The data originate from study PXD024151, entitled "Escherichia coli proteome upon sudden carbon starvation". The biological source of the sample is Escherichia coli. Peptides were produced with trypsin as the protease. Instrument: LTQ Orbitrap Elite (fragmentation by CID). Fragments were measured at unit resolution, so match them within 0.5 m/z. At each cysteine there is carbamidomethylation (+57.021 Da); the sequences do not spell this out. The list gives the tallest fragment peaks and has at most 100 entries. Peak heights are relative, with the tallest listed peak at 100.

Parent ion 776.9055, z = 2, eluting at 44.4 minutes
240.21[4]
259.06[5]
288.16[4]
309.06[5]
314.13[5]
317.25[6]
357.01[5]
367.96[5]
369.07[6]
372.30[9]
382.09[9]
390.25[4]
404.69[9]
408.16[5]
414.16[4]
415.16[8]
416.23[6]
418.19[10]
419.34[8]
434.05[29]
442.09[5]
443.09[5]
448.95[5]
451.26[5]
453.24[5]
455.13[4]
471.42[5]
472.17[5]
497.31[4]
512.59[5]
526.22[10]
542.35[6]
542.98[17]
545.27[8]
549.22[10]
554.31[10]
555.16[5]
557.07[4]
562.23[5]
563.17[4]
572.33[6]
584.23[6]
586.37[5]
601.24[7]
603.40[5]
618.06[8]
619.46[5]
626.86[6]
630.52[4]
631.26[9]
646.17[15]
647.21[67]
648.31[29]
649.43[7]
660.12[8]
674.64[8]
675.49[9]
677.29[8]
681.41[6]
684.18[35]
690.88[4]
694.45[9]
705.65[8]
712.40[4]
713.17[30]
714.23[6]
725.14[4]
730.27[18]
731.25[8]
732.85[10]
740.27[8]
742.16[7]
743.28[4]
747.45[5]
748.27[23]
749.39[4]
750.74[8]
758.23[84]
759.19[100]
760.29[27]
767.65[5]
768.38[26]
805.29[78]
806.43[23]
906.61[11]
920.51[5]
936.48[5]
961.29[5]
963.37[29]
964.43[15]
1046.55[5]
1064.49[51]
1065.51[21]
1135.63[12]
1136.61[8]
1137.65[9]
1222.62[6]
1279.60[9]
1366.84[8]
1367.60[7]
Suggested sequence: SVSGSATGTPYELRK - almost certain, 99%
Molecular formula: C66H109N19O24; Precursor error: +4.6 ppm; Share of listed intensity explained: 39%; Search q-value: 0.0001; Protein: Aldehyde reductase Ahr (ahr, P27250); Protein positions: 281-295; Measured neutral mass: 1551.796 Da; Order not fixed by the main ion series: S1-V2, G4-S5, P10-Y11, L13-K15
Peak assignments:
y4	545.27
y6	805.29
y7	906.61
y8	963.37
y9	1064.49
y10	1135.63
y12	1279.60
y13++	684.18
b5	418.19
b8	647.21
b9	748.27
b12	1137.65
y9-H2O	1046.55
b7-H2O	572.33
b9-H2O	730.27
a5	390.25
a7	562.23
b8 13C	648.31
b9-H2O 13C	731.25
b9 13C	749.39
y6 13C	806.43
y8 13C	964.43
y9 13C	1065.51
y10 13C	1136.61